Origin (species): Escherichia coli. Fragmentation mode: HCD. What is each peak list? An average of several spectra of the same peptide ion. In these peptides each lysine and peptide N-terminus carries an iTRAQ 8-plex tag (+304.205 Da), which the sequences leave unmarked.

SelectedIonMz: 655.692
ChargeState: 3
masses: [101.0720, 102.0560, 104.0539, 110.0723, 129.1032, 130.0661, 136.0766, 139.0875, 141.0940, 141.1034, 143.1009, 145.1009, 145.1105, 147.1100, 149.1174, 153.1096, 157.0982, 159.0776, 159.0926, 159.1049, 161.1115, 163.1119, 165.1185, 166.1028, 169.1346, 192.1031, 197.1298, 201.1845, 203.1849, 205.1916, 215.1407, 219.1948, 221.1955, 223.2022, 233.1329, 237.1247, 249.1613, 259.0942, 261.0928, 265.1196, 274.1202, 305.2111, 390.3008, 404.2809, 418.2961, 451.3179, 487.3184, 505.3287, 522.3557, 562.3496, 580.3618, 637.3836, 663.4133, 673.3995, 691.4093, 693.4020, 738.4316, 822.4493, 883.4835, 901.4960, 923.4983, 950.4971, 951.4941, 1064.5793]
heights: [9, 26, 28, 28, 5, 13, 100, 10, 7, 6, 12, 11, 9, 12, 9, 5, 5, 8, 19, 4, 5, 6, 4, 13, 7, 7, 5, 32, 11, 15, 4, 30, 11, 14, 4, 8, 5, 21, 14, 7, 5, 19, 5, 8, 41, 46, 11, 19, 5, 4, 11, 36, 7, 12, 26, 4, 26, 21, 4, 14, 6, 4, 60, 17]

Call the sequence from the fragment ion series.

For precursor m/z 655.692 and charge 3+: neutral mass 1964.054 Da.

The y ions, taken from the C-terminus, build up from water plus a proton (19.018):
y1 451.3179: +432.3001 = K(+304.21)
y2 580.3618: +129.0439 = E
y3 637.3836: +57.0218 = G
y4 738.4316: +101.0480 = T
y5 901.4960: +163.0644 = Y
What is left from the last y ion to MH+: 1063.57 = a gap, not read here

b ions in order from the N-terminus, measured from a proton (1.007):
b1 418.2961: +417.2888 = L/I with the terminal +304.21
b2 505.3287: +87.0326 = S
b3 691.4093: +186.0806 = W
b4 822.4493: +131.0400 = M
b5 951.4941: +129.0448 = E
b6 1064.5793: +113.0852 = L/I

ISWMEIYTGEK matches; calculated mass 1964.054 Da. These steps cannot tell L from I.

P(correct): 0.99
Peak identities:
136.0766	immonium Y
951.4941	b5
451.3179	y1
418.2961	b1
637.3836	y3
104.0539	immonium M
691.4093	b3
738.4316	y4
102.0560	immonium E
822.4493	b4
305.2111	cleaved tag
159.0926	immonium W
505.3287	b2
1064.5793	b6
261.0928	int(ME)
901.4960	y5
673.3995	b3-H2O
487.3184	b2-H2O
580.3618	y2
159.0776	int(TG)
237.1247	int(YT-CO)
663.4133	a3
265.1196	int(YT)
923.4983	a5
390.3008	a1
274.1202	int(SW)
562.3496	y2-H2O
883.4835	y5-H2O